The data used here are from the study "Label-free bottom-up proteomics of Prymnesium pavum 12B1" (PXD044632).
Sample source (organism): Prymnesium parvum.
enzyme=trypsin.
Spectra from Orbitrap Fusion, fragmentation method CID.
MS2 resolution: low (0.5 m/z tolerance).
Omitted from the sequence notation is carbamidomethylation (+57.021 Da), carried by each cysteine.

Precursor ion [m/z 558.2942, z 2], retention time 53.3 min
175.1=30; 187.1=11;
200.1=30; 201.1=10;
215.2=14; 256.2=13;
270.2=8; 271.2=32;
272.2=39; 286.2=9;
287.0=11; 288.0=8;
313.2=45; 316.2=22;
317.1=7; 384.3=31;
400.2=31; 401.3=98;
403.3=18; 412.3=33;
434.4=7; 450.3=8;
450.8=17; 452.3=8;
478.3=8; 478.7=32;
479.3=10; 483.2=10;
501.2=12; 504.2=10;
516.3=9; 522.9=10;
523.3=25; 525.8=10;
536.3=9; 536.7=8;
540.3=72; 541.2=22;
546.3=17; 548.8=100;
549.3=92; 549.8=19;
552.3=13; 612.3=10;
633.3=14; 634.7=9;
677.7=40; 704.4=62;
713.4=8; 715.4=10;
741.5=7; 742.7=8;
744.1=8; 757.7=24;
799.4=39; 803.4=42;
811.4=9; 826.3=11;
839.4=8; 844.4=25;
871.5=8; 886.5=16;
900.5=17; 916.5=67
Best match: AQLVAETMPR (prob. 99%)
Formula: C47H82N14O15S
Share of listed intensity explained: 40%
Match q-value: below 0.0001
Protein: Uncharacterized protein (AB1Y20_018145, A0AB34JQZ8)
Protein positions: 66-75
Species: Prymnesium parvum
Order not fixed by the main ion series: none
Fragment ions: 175.1 [y1], 200.1 [b2], 272.2 [y2], 313.2 [b3], 384.3 [a4], 403.3 [y3], 412.3 [b4], 483.2 [b5], 504.2 [y4], 522.9 [y9^2], 549.3 [parent-H2O^2], 612.3 [b6], 633.3 [y5], 704.4 [y6], 713.4 [b7], 803.4 [y7], 826.3 [b8-H2O], 844.4 [b8], 916.5 [y8]